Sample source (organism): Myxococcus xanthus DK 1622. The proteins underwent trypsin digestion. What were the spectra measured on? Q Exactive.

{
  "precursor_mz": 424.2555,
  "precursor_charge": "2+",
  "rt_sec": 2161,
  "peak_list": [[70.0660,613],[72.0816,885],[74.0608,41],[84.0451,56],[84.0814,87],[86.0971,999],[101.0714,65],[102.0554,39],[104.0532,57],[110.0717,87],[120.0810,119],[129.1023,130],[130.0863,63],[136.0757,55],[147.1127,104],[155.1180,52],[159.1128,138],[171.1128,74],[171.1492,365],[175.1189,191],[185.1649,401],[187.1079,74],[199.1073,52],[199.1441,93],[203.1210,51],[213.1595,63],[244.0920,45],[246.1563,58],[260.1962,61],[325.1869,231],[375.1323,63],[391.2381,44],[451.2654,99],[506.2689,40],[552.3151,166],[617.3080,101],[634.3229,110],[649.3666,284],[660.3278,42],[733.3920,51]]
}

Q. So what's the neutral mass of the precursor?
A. 846.496 Da = 2 × (m/z − 1.00728).

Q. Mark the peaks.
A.
* 70.07 = P immonium
* 72.08 = V immonium
* 74.06 = T immonium
* 86.10 = L/I immonium
* 136.08 = Y immonium
* 171.11 = int(PT-CO)
* 171.15 = a2+
* 175.12 = y1+
* 199.11 = int(PT)
* 199.14 = b2+
* 325.19 = y5++
* 451.27 = y3+
* 552.32 = y4+
* 649.37 = y5+

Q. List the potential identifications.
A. VVPTLYR [high]

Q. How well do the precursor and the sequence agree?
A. The mass error is +0.1 ppm, as the calculated m/z is 424.2554.

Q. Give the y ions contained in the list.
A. y1, y3, y4 and y5.

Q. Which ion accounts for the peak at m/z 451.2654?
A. The peak at m/z 451.2654 belongs to y3+, i.e. the last 3 residues (LYR), charge 1+.